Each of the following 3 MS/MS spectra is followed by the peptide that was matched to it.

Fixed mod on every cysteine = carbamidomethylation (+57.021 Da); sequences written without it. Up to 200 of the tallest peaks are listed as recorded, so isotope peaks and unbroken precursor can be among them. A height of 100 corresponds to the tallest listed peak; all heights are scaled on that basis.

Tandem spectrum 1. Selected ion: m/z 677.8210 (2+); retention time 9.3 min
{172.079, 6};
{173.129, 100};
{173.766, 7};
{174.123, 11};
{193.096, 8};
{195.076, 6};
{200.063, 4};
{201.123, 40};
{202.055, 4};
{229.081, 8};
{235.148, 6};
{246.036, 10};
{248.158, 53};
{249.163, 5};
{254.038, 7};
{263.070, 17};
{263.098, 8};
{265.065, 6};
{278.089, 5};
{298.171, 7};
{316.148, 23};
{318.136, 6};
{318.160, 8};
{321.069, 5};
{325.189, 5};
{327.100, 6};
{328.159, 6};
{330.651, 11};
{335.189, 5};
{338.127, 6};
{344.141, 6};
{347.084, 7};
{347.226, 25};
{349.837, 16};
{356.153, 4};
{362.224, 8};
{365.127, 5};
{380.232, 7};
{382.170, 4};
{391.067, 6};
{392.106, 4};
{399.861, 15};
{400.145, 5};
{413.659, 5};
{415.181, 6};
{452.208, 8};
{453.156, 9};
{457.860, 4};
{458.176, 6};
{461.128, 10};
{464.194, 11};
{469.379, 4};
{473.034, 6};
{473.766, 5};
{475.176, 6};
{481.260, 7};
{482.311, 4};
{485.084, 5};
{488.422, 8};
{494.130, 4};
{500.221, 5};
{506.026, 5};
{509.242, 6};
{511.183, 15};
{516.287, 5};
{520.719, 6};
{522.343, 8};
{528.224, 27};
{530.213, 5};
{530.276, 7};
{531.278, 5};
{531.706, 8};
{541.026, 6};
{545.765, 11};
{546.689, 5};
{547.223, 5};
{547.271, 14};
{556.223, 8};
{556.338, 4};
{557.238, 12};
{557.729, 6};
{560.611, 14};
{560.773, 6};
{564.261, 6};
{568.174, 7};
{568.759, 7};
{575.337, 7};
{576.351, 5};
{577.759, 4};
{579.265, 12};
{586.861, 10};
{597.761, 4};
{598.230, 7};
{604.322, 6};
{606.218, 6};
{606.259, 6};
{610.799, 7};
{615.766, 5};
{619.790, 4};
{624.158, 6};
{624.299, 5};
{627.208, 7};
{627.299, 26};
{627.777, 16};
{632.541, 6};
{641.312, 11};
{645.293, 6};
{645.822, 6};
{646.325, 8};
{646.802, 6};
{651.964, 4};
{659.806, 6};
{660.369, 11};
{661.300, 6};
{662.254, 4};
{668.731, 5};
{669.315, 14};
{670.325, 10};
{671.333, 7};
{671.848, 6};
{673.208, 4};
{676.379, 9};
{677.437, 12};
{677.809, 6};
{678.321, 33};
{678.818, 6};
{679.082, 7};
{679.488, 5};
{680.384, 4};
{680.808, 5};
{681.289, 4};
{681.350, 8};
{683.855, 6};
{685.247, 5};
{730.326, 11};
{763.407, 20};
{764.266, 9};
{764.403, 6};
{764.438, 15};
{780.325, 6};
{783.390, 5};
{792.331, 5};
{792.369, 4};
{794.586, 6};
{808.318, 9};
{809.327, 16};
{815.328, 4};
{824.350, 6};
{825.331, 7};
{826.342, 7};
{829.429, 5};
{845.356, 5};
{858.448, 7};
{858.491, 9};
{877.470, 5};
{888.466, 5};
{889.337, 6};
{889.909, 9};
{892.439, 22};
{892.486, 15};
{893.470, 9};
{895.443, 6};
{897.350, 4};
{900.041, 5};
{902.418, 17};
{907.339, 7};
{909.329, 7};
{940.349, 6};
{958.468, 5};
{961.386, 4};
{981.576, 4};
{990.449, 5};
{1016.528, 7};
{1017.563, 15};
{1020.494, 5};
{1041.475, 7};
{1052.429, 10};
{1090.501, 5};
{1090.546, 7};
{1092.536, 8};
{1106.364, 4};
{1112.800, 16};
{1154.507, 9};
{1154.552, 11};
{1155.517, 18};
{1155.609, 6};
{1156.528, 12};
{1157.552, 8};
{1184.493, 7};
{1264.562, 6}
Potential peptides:
- TVDM[Oxidation]ESTEVVTK: 99%
Chemical formula: C55H95N13O24S
Explained intensity: 25%
Fragment assignments:
173.129: a2
201.123: b2
248.158: y2
249.163: y2 isotope
316.148: b3
347.226: y3
392.106: DM[Oxidation]E internal
528.224: b5-64
545.765: y10-64(2+)
568.759: y10-18(2+)
575.337: y5
577.759: y10(2+)
627.299: y11(2+)
645.822: p-64(2+)
646.325: p-64(2+) isotope
669.315: p-17(2+)
763.407: y7
892.439: y8
909.329: b8
1154.507: y10

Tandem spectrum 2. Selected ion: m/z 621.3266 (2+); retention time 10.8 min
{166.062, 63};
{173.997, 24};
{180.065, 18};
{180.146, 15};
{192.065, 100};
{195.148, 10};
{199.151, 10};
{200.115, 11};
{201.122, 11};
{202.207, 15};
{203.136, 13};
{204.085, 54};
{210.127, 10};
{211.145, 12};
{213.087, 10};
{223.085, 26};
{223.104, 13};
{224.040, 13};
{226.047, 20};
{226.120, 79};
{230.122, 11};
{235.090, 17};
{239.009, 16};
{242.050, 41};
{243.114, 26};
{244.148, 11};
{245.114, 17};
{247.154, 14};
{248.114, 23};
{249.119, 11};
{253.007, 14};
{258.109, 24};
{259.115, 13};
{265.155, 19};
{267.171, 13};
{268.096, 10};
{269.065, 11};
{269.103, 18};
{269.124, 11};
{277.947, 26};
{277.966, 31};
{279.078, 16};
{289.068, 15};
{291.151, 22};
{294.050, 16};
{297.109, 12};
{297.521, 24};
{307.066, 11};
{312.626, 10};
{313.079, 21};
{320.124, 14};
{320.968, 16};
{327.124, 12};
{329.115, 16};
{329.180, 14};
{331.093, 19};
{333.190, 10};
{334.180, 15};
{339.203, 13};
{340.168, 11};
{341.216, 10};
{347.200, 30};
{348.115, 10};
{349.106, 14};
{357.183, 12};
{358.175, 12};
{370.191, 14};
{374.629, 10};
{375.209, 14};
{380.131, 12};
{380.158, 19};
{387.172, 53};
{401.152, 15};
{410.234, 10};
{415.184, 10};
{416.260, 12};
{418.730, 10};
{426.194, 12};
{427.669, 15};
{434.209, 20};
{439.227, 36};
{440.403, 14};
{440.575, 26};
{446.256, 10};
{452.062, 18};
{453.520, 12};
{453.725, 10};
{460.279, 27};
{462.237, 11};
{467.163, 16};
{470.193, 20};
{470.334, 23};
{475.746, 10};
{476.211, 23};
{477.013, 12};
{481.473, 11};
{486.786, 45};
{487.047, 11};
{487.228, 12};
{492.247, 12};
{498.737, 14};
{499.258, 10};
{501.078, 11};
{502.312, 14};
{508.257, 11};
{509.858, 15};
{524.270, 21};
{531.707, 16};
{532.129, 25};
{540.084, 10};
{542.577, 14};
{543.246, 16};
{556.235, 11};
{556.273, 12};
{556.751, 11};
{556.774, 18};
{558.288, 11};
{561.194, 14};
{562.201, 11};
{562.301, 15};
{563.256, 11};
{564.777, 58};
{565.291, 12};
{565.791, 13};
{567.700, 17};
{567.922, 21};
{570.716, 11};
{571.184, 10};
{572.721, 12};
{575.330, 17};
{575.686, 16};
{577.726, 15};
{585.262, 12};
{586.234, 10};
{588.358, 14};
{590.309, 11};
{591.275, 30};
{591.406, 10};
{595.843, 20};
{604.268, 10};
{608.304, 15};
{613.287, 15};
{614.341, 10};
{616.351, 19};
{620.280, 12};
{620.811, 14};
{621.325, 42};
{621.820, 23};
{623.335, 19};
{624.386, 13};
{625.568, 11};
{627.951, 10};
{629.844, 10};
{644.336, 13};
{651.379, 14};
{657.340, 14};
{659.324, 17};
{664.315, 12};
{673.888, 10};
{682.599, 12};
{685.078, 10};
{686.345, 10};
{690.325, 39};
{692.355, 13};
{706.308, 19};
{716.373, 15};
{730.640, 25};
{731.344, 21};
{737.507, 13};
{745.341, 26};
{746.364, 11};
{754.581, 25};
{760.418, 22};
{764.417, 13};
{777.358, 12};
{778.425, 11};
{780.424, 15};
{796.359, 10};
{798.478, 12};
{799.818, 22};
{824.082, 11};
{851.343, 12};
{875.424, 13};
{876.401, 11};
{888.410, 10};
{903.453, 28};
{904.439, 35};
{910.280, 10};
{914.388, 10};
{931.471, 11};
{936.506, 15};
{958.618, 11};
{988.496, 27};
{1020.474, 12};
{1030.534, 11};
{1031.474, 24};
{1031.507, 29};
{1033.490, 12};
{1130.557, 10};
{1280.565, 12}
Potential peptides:
- LPQNVVEESAR: 90%
Chemical formula: C52H88N16O19
Explained intensity: 8%
Fragment assignments:
211.145: b2
333.190: y3
339.203: b3
462.237: y4
556.273: y10-17(2+)
564.777: y10(2+)
591.275: y5
621.325: p(2+)
651.379: b6
780.424: b7
903.453: y8
1031.507: y9

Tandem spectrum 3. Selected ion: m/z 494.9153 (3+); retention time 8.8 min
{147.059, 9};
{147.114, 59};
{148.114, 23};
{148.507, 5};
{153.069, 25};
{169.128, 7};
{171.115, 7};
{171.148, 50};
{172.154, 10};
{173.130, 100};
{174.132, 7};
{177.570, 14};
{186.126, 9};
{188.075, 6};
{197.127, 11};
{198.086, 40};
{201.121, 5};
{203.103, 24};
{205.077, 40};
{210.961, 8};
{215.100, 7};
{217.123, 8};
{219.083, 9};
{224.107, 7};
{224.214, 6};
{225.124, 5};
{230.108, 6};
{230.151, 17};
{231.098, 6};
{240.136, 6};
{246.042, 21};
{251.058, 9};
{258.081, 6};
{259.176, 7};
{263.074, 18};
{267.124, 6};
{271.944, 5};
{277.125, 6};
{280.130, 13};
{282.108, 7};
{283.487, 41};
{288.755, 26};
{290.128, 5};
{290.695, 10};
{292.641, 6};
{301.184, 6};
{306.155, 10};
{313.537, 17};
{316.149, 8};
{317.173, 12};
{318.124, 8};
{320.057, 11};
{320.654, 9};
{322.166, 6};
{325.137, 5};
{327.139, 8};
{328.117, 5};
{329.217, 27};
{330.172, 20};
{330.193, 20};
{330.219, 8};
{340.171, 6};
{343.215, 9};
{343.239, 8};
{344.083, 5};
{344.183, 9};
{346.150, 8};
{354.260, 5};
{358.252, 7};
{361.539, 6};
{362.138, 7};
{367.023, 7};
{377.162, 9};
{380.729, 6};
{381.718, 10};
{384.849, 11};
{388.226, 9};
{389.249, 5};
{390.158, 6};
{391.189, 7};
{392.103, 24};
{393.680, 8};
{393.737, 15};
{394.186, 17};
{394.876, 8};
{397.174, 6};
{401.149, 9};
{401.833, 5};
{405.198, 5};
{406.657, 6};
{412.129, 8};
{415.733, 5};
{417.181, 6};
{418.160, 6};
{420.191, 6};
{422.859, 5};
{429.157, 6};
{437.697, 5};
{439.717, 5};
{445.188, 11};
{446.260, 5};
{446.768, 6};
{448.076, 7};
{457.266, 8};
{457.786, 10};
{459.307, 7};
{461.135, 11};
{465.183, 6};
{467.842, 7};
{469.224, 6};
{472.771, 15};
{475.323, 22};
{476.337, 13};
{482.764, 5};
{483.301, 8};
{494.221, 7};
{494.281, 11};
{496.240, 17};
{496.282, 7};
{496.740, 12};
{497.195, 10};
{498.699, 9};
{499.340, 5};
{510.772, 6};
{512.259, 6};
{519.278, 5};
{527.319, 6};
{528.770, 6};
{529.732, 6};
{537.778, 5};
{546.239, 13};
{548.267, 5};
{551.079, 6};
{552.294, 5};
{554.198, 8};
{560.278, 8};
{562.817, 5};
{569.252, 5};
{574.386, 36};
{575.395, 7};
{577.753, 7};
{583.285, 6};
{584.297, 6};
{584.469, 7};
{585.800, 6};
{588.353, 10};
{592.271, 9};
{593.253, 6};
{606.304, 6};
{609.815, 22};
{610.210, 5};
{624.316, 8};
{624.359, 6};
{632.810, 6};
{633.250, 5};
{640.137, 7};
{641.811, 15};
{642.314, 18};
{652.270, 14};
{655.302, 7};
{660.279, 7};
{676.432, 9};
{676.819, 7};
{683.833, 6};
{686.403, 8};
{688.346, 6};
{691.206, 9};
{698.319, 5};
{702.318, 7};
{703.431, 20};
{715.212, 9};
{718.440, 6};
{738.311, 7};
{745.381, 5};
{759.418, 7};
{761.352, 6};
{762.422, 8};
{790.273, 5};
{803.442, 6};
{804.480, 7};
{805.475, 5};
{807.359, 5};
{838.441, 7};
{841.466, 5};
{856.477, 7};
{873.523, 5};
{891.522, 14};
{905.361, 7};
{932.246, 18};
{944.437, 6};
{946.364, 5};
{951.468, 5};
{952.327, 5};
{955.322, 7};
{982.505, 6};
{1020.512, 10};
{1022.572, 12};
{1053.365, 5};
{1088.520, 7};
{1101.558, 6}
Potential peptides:
- TVDM[Oxidation]ESTEVVTKK: 99%
Chemical formula: C61H107N15O25S
Explained intensity: 21%
Fragment assignments:
147.114: y1
173.130: a2
174.132: a2 isotope
201.121: b2
316.149: b3
329.217: VTK internal
330.219: VTK internal isotope
343.215: y6-18(2+)
362.138: VDM[Oxidation] internal
393.737: y7-18(2+)
446.260: y8(2+)
475.323: y4
574.386: y5
575.395: y5 isotope
584.297: y10(2+)
609.815: y11-64(2+)
632.810: y11-18(2+)
641.811: y11(2+)
642.314: y11(2+) isotope
686.403: y6-17
703.431: y6
804.480: y7
891.522: y8

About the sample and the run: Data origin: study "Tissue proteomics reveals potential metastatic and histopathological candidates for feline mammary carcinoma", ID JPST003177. The study profiles the tissue proteome of feline mammary carcinoma to find candidate markers of metastasis and of histological grade and type. Tumour tissues from cats with metastatic and non-metastatic carcinoma, of various grades and types, were analysed by shotgun LC-MS/MS, with control tissues for comparison. Most samples were injected several times. Digestion protease: trypsin.